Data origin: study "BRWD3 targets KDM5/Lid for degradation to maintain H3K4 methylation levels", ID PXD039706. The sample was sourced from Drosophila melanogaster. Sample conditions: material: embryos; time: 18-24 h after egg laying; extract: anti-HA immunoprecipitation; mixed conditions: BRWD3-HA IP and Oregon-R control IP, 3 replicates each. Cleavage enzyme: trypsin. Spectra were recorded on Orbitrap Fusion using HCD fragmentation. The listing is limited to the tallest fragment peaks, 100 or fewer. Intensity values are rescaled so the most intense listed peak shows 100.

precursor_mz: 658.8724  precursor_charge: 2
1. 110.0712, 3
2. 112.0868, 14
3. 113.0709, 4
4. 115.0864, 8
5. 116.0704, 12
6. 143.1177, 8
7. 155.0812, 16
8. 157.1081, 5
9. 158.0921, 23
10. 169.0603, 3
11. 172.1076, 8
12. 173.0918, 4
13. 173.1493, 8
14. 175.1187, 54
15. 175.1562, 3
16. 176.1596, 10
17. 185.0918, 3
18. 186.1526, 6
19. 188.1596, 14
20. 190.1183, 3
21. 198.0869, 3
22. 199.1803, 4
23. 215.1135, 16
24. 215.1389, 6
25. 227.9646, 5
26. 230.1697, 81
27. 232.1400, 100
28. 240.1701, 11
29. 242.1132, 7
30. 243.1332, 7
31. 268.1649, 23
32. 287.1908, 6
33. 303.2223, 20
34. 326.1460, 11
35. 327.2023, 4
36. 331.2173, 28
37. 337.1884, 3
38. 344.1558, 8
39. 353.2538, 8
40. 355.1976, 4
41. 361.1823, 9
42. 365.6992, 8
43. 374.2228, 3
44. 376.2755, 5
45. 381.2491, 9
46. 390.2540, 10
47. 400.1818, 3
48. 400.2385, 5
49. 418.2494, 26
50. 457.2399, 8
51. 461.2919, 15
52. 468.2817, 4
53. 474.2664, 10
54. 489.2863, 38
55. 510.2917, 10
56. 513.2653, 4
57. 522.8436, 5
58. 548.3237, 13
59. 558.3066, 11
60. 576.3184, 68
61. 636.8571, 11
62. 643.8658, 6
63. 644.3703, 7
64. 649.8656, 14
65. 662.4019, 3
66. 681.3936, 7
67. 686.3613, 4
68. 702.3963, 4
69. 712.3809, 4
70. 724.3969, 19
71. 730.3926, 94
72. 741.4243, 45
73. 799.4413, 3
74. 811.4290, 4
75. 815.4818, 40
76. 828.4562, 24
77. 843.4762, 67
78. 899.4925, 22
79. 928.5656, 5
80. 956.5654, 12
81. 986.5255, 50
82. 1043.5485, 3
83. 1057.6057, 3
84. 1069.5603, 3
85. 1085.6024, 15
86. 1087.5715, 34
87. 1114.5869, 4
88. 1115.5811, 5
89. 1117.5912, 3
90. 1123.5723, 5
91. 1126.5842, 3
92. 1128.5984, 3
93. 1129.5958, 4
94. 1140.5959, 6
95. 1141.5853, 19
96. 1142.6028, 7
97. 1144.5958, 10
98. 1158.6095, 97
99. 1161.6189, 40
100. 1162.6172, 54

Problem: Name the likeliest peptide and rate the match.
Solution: [TMT6plex]-TSASPGIIEGR
Match probability: 99%

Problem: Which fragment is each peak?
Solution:
112.0868: imm. R-NH3
155.0812: internal PG
157.1081: y1-H2O
158.0921: y1-NH3
175.1187: y1
185.0918: internal SP
215.1135: y2-NH3
215.1389: internal IE-CO
230.1697: tag ion
232.1400: y2
242.1132: internal SPG
243.1332: internal IE
268.1649: internal PGI
303.2223: a1
331.2173: b1
344.1558: y3-NH3
355.1976: internal SPGI
361.1823: y3
381.2491: internal PGII
390.2540: a2
400.2385: b2-H2O
418.2494: b2
457.2399: y4-NH3
461.2919: a3
474.2664: y4
489.2863: b3
510.2917: internal PGIIE
548.3237: a4
558.3066: b4-H2O
576.3184: b4
644.3703: y6
649.8656: precursor-H2O++
702.3963: a6
712.3809: b6-H2O
724.3969: y7-NH3
730.3926: b6
741.4243: y7
811.4290: y8-NH3
815.4818: a7
828.4562: y8
843.4762: b7
899.4925: y9
928.5656: a8
956.5654: b8
986.5255: y10
1057.6057: a9
1085.6024: b9

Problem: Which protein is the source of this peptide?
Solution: Plexin A, isoform A (PlexA, Q9V491), residues 1033 to 1043 (other genes whose proteins hold it: 1).